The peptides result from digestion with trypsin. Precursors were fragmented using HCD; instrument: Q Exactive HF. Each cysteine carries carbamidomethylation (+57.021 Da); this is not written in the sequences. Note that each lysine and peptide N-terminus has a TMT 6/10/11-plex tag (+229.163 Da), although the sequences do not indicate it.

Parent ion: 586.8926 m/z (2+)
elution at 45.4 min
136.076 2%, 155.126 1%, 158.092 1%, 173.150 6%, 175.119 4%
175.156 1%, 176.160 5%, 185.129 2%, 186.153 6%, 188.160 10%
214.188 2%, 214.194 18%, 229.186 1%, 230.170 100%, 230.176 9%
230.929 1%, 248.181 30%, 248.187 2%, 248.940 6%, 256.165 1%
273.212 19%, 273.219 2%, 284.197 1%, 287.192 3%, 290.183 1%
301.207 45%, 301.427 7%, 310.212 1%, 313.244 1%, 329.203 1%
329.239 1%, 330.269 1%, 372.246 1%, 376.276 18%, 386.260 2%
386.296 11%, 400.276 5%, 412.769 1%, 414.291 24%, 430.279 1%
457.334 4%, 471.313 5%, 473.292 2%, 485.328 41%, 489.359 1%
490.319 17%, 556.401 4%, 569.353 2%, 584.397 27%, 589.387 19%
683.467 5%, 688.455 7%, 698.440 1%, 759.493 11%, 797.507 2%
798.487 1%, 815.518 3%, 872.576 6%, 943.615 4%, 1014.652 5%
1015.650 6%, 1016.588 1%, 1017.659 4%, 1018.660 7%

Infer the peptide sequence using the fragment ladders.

The precursor at m/z 586.8926, charge 2+, has a neutral mass of 1171.771 Da.

The y ions, taken from the C-terminus, build up from water plus a proton (19.018):
y1 376.276: +357.258 = K(+229.16)
y2 490.319: +114.043 = N
y3 589.387: +99.068 = V
y4 688.455: +99.068 = V
y5 759.493: +71.038 = A
y6 872.576: +113.083 = L/I
Step from the last y ion to MH+: 300.20 = A with the terminal +229.16

b series, N-terminal end first, starting from the mass of a proton (1.007):
b1 301.207: +300.200 = A with the terminal +229.16
b2 414.291: +113.084 = L/I
b3 485.328: +71.037 = A
b4 584.397: +99.069 = V
b5 683.467: +99.070 = V
b6 797.507: +114.040 = N
The gap from the last b ion to the whole peptide (MH+, less water) is 357.26, which corresponds to K(+229.16)

Peptide match AIAVVNK; calc. mass 1171.769 Da. The steps do not tell L from I, so the letters chosen there are not shown by the ladders.

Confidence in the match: confident
Marked peaks: 376.276 -> y1, 490.319 -> y2, 589.387 -> y3, 688.455 -> y4, 759.493 -> y5, 872.576 -> y6, 301.207 -> b1, 414.291 -> b2, 485.328 -> b3, 584.397 -> b4, 683.467 -> b5, 797.507 -> b6, 473.292 -> y2-NH3, 273.212 -> a1, 386.296 -> a2, 457.334 -> a3, 556.401 -> a4, 185.129 -> int IA, 284.197 -> int IAV, 230.170 -> intact tag